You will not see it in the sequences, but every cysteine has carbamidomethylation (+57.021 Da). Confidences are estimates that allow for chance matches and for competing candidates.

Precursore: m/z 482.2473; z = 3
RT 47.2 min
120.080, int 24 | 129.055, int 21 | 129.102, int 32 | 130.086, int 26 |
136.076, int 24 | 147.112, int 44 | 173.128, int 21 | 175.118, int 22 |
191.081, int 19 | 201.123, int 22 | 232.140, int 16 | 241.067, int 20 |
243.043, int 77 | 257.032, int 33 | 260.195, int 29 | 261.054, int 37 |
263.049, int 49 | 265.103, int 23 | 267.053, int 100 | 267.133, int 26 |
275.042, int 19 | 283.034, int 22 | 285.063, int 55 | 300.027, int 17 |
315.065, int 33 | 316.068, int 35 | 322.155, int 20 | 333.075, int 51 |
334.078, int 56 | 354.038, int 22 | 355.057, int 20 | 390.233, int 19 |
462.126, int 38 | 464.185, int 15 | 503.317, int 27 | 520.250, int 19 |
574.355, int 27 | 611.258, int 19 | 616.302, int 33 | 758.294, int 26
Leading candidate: IHEACM[Oxidation]LALGSVK
Confidence in the match: confident
Modifications: oxidation on M6 | Molecular formula: C61H105N17O19S2 | Share of listed intensity explained: 18% | Bonds covered: 6 of 12 | Observed mass: 1443.720 Da | Order not shown by the fragments: I1-C5, G10-V12
Explained peaks:
| m/z | ion |
|---|---|
| 147.112 | y1 |
| 129.102 | y1-18 |
| 503.317 | y5 |
| 574.355 | y6 |
| 130.086 | y1-17 |
| 758.294 | b6 |
| 611.258 | b5 |
| 390.233 | y4 |

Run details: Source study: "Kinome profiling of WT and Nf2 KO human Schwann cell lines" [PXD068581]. Organism of origin: Homo sapiens. Proteolytic enzyme: trypsin. Recorded with HCD fragmentation (instrument: Q Exactive HF).